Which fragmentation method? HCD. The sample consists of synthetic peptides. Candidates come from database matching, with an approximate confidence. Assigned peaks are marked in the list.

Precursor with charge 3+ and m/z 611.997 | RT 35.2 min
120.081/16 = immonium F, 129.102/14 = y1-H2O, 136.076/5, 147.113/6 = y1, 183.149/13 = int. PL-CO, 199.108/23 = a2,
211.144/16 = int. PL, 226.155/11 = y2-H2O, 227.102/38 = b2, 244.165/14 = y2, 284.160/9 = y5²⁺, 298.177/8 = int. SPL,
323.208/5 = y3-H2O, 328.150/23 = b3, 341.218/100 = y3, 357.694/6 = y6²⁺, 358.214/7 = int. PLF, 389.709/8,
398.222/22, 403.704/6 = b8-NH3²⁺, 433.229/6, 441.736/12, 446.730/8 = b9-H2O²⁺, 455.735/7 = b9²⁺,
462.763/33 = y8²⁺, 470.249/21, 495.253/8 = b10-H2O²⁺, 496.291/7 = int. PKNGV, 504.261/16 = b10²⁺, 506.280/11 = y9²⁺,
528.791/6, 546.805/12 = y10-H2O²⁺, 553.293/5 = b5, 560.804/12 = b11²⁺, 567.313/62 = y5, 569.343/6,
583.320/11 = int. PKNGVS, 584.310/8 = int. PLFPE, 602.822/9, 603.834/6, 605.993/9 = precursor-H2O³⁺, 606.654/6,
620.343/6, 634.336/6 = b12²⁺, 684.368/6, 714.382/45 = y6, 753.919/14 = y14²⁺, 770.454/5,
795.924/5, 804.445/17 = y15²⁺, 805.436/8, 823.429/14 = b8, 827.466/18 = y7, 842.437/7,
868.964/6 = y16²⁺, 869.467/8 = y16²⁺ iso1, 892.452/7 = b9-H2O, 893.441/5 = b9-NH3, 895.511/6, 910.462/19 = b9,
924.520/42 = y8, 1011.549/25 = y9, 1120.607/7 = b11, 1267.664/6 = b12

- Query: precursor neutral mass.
  1832.969 Da; that is (m/z − 1.00728) times 3.

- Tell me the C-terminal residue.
  Lysine, written K.

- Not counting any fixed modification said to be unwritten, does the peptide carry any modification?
  No reportable modification.

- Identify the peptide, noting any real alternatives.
  PETPKNGVSPLFPEPPK
Confidence in the match: firm

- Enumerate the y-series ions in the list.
  y1, y2, y3, y5, y6, y7, y8, y9, y14, y15 and y16.

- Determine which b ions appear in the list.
  b2, b3, b5, b8, b9, b10, b11 and b12.